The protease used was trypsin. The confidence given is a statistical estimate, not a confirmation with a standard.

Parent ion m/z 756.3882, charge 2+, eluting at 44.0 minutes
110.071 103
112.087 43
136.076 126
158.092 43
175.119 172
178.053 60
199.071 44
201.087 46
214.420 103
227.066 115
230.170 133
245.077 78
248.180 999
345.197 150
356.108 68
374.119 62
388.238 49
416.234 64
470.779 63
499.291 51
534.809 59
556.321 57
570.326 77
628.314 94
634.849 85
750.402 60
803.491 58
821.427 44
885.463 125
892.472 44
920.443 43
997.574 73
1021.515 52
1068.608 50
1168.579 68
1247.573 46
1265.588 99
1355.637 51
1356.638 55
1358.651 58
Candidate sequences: {"[+229.1629]-DAPDYQYLAAR": "highly likely, 90%"}
Mods: a TMT 6/10/11-plex tag on the N-terminus; Molecular formula: C65[13C]4H103N16[15N]O21; Matched intensity: 23%; Bond coverage: 4 of 10; Order not shown by the fragments: P3-D4, Y5-A10
Peak identities:
175.119: y_1
345.197: b_1
230.170: whole tag
136.076: Imm-Y
628.314: b_4
416.234: b_2
388.238: a_2
112.087: Imm-R-NH3
158.092: y_1-NH3